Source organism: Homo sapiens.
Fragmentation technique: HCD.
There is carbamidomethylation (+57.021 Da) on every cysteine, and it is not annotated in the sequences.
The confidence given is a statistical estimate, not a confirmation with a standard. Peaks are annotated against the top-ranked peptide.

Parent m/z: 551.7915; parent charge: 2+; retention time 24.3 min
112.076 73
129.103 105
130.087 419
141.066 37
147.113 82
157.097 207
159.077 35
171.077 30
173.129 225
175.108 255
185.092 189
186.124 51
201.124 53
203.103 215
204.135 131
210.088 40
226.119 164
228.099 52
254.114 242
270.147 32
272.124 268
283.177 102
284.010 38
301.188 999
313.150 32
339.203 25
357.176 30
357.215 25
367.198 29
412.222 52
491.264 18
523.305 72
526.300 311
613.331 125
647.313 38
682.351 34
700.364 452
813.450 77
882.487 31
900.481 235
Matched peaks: y1-H2O at 129.103 | y1-NH3 at 130.087 | y1 at 147.113 | internal SI-CO at 173.129 | a2 at 175.108 | b2-H2O at 185.092 | y2-H2O at 186.124 | internal SI at 201.124 | b2 at 203.103 | y2 at 204.135 | internal PQ at 226.119 | b3-H2O at 272.124 | y3-H2O at 283.177 | y3 at 301.188 | internal SPQ at 313.150 | y4-NH3 at 412.222 | y5 at 526.300 | y6 at 613.331 | y7-H2O at 682.351 | y7 at 700.364 | y8 at 813.450 | y9 at 900.481
First choice: TTSISSPQPGK
How sure: 0.99
PTMs: none; Elemental formula: C46H79N13O18; Theoretical neutral mass: 1101.5666 Da; Precursor mass error: +1.7 ppm; Explained intensity: 81%; Source protein: Drebrin-like protein (DBNL, Q9UJU6); Location: 270-280; Organism: Homo sapiens; Precursor neutral mass: 1101.568 Da; Residues whose order the peaks leave open: P7-Q8